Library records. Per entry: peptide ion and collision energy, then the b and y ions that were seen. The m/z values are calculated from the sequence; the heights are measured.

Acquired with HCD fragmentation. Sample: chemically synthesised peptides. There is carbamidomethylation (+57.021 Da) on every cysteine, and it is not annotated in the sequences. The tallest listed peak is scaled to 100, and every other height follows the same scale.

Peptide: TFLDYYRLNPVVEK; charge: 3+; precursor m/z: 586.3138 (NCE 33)
147.113: 20 "y1+"
249.123: 47 "b2+"
276.155: 25 "y2+"
362.207: 2 "b3+"
375.224: 21 "y3+"
474.292: 1 "y4+"
477.790: 2 "y8++"
559.322: 7 "y9++"
571.345: 13 "y5+"
640.854: 33 "y10++"
685.388: 2 "y6+"
698.367: 50 "y11++"
754.909: 100 "y12++"
798.472: 2 "y7+"
828.443: 10 "y13++"
1117.636: 1 "y9+"

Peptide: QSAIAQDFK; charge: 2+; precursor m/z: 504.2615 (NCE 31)
147.113: 15 "y1+"
216.098: 12 "b2+"
287.135: 9 "b3+"
294.181: 60 "y2+"
409.208: 20 "y3+"
537.267: 18 "y4+"
608.304: 100 "y5+"
721.388: 21 "y6+"
792.425: 33 "y7+"
879.457: 15 "y8+"

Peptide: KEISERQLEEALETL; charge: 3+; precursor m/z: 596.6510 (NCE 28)
132.102: 40 "y1+"
233.150: 63 "y2+"
258.145: 1 "b2+"
362.192: 3 "y3+"
371.229: 1 "b3+"
492.777: 2 "b8++"
557.299: 5 "b9++"
587.304: 1 "b5+"
621.820: 17 "b10++"
657.338: 74 "b11++"
713.880: 65 "b12++"
778.402: 100 "b13++"
828.926: 32 "b14++"
984.547: 1 "b8+"
1113.590: 1 "b9+"
1313.670: 2 "b11+"

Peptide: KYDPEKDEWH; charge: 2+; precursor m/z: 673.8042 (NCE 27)
156.077: 100 "y1+"
292.166: 13 "b2+"
342.156: 26 "y2+"
407.193: 80 "b3+"
470.712: 19 "y7++"
471.199: 14 "y3+"
528.225: 18 "y8++"
586.226: 9 "y4+"
596.269: 3 "b9++"
609.757: 22 "y9++"
633.288: 5 "b5+"
714.321: 11 "y5+"
761.383: 5 "b6+"
843.363: 3 "y6+"
876.410: 6 "b7+"
940.416: 82 "y7+"
1005.452: 15 "b8+"
1055.443: 22 "y8+"
1191.532: 28 "b9+"
1218.506: 11 "y9+"

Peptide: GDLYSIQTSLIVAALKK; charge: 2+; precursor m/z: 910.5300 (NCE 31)
147.113: 13 "y1+"
173.056: 4 "b2+"
275.208: 29 "y2+"
286.140: 100 "b3+"
388.292: 19 "y3+"
449.203: 13 "b4+"
459.329: 29 "y4+"
530.366: 51 "y5+"
536.235: 29 "b5+"
586.374: 6 "y11++"
629.434: 40 "y6+"
642.916: 5 "y12++"
649.319: 11 "b6+"
686.432: 8 "y13++"
742.519: 30 "y7+"
767.964: 11 "y14++"
777.378: 2 "b7+"
824.506: 7 "y15++"
855.603: 18 "y8+"
942.635: 52 "y9+"
1043.682: 90 "y10+"
1171.741: 95 "y11+"
1284.825: 39 "y12+"
1371.857: 64 "y13+"
1534.920: 10 "y14+"

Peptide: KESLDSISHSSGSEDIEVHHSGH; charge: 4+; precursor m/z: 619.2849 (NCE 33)
156.077: 100 "y1+"
213.098: 22 "y2+"
219.098: 3 "y4++"
258.145: 11 "b2+"
287.628: 38 "y5++"
300.130: 37 "y3+"
337.162: 29 "y6++"
345.177: 4 "b3+"
391.191: 1 "b11+++"
401.683: 12 "y7++"
437.189: 69 "y4+"
458.225: 27 "y8++"
499.251: 9 "b9++"
515.739: 8 "y9++"
538.901: 10 "y15+++"
542.767: 9 "b10++"
567.912: 7 "y16+++"
573.288: 10 "b5+"
574.248: 49 "y5+"
580.260: 3 "y10++"
586.283: 3 "b11++"
601.274: 7 "b17+++"
614.794: 12 "b12++"
623.776: 3 "y11++"
634.617: 4 "y18+++"
652.287: 12 "y12++"
658.310: 5 "b13++"
660.320: 9 "b6+"
672.960: 4 "y19+++"
673.316: 29 "y6+"
695.803: 14 "y13++"
710.654: 2 "y20+++"
722.831: 7 "b14++"
739.319: 23 "y14++"
739.665: 13 "y21+++"
773.404: 8 "b7+"
773.688: 2 "b22+++"
780.345: 43 "b15++"
782.679: 5 "y22+++"
802.359: 22 "y7+"
807.848: 9 "y15++"
836.887: 5 "b16++"
851.364: 10 "y16++"
860.436: 10 "b8+"
901.408: 8 "b17++"
907.906: 2 "y17++"
915.443: 5 "y8+"
950.942: 2 "b18++"
997.495: 2 "b9+"
1008.936: 4 "y19++"
1030.470: 5 "y9+"
1065.478: 1 "y20++"
1159.513: 1 "y10+"
1303.566: 2 "y12+"

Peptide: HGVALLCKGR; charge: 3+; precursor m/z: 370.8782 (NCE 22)
175.119: 4 "y1+"
180.621: 5 "y3++"
195.088: 8 "b2+"
232.140: 22 "y2+"
260.637: 29 "y4++"
294.156: 6 "b3+"
296.184: 5 "b6++"
317.179: 20 "y5++"
360.235: 43 "y3+"
365.193: 46 "b4+"
373.721: 6 "y6++"
409.239: 11 "y7++"
458.773: 11 "y8++"
478.277: 100 "b5+"
487.284: 65 "y9++"
520.266: 95 "y4+"
591.361: 29 "b6+"
633.350: 26 "y5+"
746.434: 4 "y6+"
751.392: 5 "b7+"
817.471: 3 "y7+"

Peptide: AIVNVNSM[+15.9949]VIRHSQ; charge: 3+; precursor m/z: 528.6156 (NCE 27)
147.076: 6 "y1+"
185.128: 36 "b2+"
234.108: 3 "y2+"
284.197: 4 "b3+"
371.167: 3 "y3+"
398.240: 2 "b4+"
487.248: 3 "y8++"
527.268: 6 "y4+"
544.269: 17 "y9++"
593.803: 19 "y10++"
640.353: 3 "y5+"
650.825: 52 "y11++"
700.359: 100 "y12++"
739.421: 2 "y6+"
756.901: 2 "y13++"
973.488: 2 "y8+"
1087.531: 3 "y9+"

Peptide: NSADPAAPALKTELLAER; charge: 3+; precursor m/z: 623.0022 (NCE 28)
175.119: 2 "y1+"
202.082: 22 "b2+"
273.119: 7 "b3+"
375.199: 2 "y3+"
388.146: 10 "b4+"
480.280: 1 "y8++"
488.283: 2 "y4+"
536.822: 1 "y9++"
601.367: 3 "y5+"
620.867: 32 "y11++"
656.385: 11 "y12++"
691.904: 5 "y13++"
730.409: 2 "y6+"
740.430: 100 "y14++"
797.944: 28 "y15++"
831.457: 7 "y7+"
833.462: 25 "y16++"
876.978: 4 "y17++"
959.552: 4 "y8+"
1072.636: 1 "y9+"
1240.726: 12 "y11+"

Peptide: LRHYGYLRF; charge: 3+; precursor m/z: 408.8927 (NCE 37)
166.086: 14 "y1+"
204.129: 19 "b3++"
270.192: 100 "b2+"
285.661: 2 "b4++"
314.172: 9 "b5++"
395.703: 2 "b6++"
407.251: 90 "b3+"
435.271: 37 "y3+"
478.243: 1 "y7++"
556.293: 6 "y8++"
570.315: 2 "b4+"
598.335: 27 "y4+"
627.336: 14 "b5+"
655.356: 86 "y5+"
790.399: 5 "b6+"
818.420: 15 "y6+"

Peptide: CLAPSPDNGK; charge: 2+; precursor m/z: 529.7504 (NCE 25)
147.113: 2 "y1+"
274.122: 51 "b2+"
318.177: 3 "y3+"
345.159: 65 "b3+"
357.674: 8 "y7++"
393.193: 5 "y8++"
530.257: 37 "y5+"
617.289: 4 "y6+"
714.342: 100 "y7+"
785.379: 58 "y8+"
898.463: 1 "y9+"

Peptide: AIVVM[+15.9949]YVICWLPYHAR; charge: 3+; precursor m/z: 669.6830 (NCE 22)
175.119: 5 "y1+"
185.128: 29 "b2+"
284.197: 21 "b3+"
322.169: 7 "y5++"
378.711: 1 "y6++"
383.265: 6 "b4+"
530.301: 2 "b5+"
551.766: 4 "y8++"
608.308: 67 "y9++"
643.331: 30 "y5+"
657.842: 9 "y10++"
693.364: 2 "b6+"
739.374: 28 "y11++"
756.415: 4 "y6+"
792.432: 2 "b7+"
812.892: 66 "y12++"
862.426: 83 "y13++"
911.960: 100 "y14++"
942.494: 1 "y7+"
1065.547: 4 "b9+"
1102.525: 4 "y8+"
1215.609: 4 "y9+"
1477.741: 2 "y11+"

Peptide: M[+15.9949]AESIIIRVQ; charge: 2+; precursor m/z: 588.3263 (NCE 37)
147.076: 7 "y1+"
219.080: 55 "b2+"
246.145: 7 "y2+"
348.122: 32 "b3+"
402.246: 22 "y3+"
435.154: 6 "b4+"
515.330: 43 "y4+"
628.414: 84 "y5+"
741.498: 34 "y6+"
828.530: 100 "y7+"
930.508: 1 "b8+"
957.573: 62 "y8+"
1028.610: 20 "y9+"

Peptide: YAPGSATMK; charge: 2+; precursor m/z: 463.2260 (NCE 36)
147.113: 29 "y1+"
235.108: 18 "b2+"
278.153: 23 "y2+"
346.176: 74 "y7++"
379.201: 23 "y3+"
450.238: 10 "y4+"
537.270: 23 "y5+"
594.292: 100 "y6+"
691.344: 62 "y7+"
762.381: 5 "y8+"